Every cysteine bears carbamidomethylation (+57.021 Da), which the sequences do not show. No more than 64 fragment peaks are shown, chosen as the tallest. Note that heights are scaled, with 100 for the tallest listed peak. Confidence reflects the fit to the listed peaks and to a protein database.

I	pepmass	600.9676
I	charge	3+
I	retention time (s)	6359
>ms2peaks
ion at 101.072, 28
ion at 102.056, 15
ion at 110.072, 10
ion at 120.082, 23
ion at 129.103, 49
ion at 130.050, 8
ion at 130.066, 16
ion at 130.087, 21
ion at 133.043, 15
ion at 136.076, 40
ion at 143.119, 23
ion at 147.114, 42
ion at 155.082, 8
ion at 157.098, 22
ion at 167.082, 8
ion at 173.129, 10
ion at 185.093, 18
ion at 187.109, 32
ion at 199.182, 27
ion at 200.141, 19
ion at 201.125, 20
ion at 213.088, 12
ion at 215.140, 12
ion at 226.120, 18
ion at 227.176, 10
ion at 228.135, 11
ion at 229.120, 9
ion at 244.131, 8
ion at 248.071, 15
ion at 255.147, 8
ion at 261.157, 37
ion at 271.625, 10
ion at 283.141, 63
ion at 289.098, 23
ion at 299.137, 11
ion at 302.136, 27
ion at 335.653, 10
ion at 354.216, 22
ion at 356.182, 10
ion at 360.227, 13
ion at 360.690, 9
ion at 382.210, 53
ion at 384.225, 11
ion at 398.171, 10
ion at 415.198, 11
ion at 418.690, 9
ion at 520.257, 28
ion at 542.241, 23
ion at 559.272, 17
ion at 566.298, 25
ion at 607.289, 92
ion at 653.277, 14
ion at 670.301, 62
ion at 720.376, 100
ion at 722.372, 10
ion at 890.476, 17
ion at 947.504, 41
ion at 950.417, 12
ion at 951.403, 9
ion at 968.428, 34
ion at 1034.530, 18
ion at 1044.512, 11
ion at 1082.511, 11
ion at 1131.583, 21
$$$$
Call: PGQVCQPSGGILSCVNK
How sure: 99%
Could also be: -
PTMs: only the fixed ones; Bond coverage: 15 of 16; From protein: IgGFc-binding protein (FCGBP, Q9Y6R7); Residues: 2827-2843; Neutral mass: 1799.881 Da; Order taken from the database: P1-G2
Ions assigned: y6 (720.376); y5 (607.289); b3 (283.141); b6 (670.301); b4 (382.210); y1-H2O (129.103); y1 (147.114); y9 (947.504); y2 (261.157); b10 (968.428); imm. Q (101.072); y4 (520.257); int(IL-CO) (199.182); y11++ (566.298); b5 (542.241); int(CQ) (289.098); a4 (354.216); int(PS-CO) (157.098); y11 (1131.583); y1-NH3 (130.087); int(LS) (201.125); int(QV-CO) (200.141); int(QP) (226.120); int(PS) (185.093); y10 (1034.530); y8 (890.476); int(SC) (248.071); imm. C(cam) (133.043); b6-NH3 (653.277); y3 (360.227); b10-H2O (950.417); int(PSGG) (299.137); int(QV) (228.135); int(LS-CO) (173.129); int(IL) (227.176); y6++ (360.690); b10-NH3 (951.403); a3 (255.147); int(PS-H2O) (167.082); y2-NH3 (244.131); b2 (155.082)

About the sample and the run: The sample was sourced from Homo sapiens. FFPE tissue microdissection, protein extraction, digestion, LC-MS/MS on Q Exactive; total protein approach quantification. Conditions of this sample: material: colorectal tissue, microdissected cells (FFPE); clinical group: adenoma. Proteins were subjected to digestion with trypsin. Peptides were fragmented with HCD.